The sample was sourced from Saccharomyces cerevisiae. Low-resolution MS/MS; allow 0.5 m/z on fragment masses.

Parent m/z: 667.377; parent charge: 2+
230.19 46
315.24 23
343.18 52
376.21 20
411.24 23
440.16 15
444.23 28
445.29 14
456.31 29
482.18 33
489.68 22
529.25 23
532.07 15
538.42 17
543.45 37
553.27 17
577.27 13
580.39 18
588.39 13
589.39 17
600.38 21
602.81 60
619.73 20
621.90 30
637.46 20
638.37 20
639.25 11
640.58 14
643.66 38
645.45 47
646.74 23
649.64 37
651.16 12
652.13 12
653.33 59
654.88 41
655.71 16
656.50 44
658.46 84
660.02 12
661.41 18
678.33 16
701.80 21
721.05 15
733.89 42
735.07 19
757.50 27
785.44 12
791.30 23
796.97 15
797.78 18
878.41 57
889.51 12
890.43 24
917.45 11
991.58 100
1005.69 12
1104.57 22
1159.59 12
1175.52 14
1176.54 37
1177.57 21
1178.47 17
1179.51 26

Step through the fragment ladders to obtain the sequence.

Precursor m/z 667.377 at 2+ works out to 1332.739 Da neutral mass.

y series, C-terminal end first, starting from the mass of water plus a proton (19.018):
y? 577.27: +558.25 = residues not identified by this step
y? 678.33: +101.06 = T
y? 791.30: +112.97 = L/I
y? 878.41: +87.11 = S
y? 991.58: +113.17 = L/I
Subtracting the last y ion from MH+: 342.17 = L/I with the terminal +229.16

Start at 1.007 (a proton) and follow the b series from the N-terminus:
b1 343.18: +342.17 = L/I with the terminal +229.16
b2 456.31: +113.13 = L/I
b3 543.45: +87.14 = S
b4 656.50: +113.05 = L/I
b5 757.50: +101.00 = T
b6 917.45: +159.95 = C(+57.02)
b? 1159.59: +242.14 = possibly E + L/I, or N + Q (order not shown)
Remainder from the last b ion to MH+ minus water: 156.15 = R

Combined: (+229.16)-LLSLTC(+57.02)<242.14>R. These steps give only the mass of each gap. Leu and Ile weigh the same, so both are written L.

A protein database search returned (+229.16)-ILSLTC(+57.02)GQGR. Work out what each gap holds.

GQG accounts for the 242.14 gap (calc. 242.102).
Total: 1332.739 Da calculated, 1332.739 Da from the precursor.

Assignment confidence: 0.99
Fragment ions: y9 (991.58); precursor-H2O(2+) (658.46); y8 (878.41); b1 (343.18); b4 (656.50); b3 (543.45); b2 (456.31); b5 (757.50); y7 (791.30); a1 (315.24); b4-H2O (638.37); y6 (678.33); y5 (577.27); b9 (1159.59); b6 (917.45); b4-H2O M+1 (639.25)